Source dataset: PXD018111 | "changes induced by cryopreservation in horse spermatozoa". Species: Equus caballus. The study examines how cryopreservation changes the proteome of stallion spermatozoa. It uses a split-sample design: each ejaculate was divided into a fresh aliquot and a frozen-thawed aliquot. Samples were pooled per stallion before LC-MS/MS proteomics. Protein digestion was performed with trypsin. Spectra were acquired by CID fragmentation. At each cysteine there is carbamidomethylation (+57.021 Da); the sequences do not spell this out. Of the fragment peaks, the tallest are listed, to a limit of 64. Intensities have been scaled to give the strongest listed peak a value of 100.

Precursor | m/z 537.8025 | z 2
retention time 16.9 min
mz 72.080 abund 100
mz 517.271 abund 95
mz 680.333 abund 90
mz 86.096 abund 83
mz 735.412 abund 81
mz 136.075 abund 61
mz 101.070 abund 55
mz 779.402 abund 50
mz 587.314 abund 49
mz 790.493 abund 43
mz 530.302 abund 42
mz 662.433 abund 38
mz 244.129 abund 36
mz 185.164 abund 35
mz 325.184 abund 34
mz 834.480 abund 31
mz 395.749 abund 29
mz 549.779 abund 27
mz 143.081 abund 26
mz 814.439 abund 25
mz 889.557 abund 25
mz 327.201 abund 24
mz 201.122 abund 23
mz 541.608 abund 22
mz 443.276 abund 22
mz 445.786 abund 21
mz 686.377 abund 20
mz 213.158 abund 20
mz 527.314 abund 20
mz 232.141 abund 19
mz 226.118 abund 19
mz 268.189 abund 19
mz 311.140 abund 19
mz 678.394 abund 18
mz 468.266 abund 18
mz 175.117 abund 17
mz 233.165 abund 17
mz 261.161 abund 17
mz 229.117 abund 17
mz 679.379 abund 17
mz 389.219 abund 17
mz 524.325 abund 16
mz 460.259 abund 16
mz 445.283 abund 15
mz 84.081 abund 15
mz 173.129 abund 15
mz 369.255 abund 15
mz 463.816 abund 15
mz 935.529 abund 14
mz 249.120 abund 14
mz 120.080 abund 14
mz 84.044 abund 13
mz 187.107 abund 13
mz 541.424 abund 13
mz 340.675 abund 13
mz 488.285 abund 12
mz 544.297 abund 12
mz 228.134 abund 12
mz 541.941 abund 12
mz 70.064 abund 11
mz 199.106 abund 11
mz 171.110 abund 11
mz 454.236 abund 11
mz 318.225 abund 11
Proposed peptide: IFQVPSEVR
Probability: 0.95
Formula: C49H79N13O14; Monoisotopic mass: 1073.5869 Da; Matched intensity: 28%; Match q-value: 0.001; Protein: Spermatosis associated 19 (SPATA19, F6QRU6); Neutral mass: 1073.590 Da; Residues the ladder does not order: I1-F2, P5-V8
What each peak is:
175.117 y1
587.314 y5
686.377 y6
814.439 y7
261.161 b2
389.219 b3
488.285 b4
233.165 a2
325.184 internal QVP
70.064 P immonium
72.080 V immonium
84.044 E-H2O immonium
86.096 L/I immonium
101.070 Q immonium
120.080 F immonium